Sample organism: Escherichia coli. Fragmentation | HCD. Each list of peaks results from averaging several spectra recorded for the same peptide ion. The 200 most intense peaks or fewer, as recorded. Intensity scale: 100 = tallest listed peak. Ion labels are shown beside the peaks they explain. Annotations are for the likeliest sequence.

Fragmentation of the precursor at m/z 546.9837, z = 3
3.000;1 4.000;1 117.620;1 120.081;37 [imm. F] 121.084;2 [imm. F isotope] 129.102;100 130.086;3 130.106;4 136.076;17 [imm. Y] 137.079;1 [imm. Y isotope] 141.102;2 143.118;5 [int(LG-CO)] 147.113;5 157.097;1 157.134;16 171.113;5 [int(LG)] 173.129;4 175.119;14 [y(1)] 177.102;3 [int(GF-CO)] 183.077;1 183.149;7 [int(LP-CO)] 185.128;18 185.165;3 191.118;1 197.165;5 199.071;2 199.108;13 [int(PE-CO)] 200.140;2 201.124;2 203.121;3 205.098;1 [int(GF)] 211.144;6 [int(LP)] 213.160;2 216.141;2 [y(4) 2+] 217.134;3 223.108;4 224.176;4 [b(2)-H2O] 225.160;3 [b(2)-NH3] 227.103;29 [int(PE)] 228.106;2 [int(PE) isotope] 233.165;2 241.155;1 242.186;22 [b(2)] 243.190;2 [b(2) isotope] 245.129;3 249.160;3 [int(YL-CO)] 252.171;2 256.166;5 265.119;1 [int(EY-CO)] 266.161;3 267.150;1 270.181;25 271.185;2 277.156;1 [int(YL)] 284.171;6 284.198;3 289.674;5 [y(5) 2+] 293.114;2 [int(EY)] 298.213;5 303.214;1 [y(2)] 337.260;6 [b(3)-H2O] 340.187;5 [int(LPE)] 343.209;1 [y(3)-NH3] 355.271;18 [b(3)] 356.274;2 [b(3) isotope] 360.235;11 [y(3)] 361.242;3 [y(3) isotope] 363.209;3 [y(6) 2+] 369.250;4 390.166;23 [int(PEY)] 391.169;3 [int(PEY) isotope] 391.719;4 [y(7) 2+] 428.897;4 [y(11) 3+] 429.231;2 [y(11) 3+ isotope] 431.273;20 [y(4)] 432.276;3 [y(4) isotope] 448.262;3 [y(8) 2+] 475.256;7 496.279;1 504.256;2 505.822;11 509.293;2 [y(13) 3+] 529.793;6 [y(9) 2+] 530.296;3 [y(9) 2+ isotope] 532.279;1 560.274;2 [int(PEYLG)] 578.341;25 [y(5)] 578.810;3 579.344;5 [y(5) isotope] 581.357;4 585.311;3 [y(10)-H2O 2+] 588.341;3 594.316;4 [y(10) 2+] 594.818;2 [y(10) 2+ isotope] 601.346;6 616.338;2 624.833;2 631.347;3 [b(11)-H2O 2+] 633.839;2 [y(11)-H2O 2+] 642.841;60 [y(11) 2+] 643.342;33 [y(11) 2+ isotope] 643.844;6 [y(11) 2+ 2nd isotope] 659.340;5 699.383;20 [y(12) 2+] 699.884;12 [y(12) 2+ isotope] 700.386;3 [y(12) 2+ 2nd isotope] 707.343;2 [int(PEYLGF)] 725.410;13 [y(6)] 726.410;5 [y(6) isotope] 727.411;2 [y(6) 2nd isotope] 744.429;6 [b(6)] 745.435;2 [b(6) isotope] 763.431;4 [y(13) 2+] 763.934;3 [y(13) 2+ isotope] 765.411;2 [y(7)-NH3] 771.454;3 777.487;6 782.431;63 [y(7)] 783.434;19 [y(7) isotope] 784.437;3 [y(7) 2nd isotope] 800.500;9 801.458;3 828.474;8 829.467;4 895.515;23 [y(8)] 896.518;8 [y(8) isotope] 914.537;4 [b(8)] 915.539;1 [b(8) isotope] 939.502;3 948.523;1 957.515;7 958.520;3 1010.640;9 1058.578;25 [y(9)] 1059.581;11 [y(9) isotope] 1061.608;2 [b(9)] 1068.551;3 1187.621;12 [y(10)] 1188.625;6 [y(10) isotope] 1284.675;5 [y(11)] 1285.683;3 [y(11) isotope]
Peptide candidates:
* IKLPEYLGFFAGKR (confidence 99%)
Monoisotopic mass: 1637.9293 Da
Source protein: PTS system glucose-specific EIICB component (ptsG, P69786)
Stretches of unproven order: none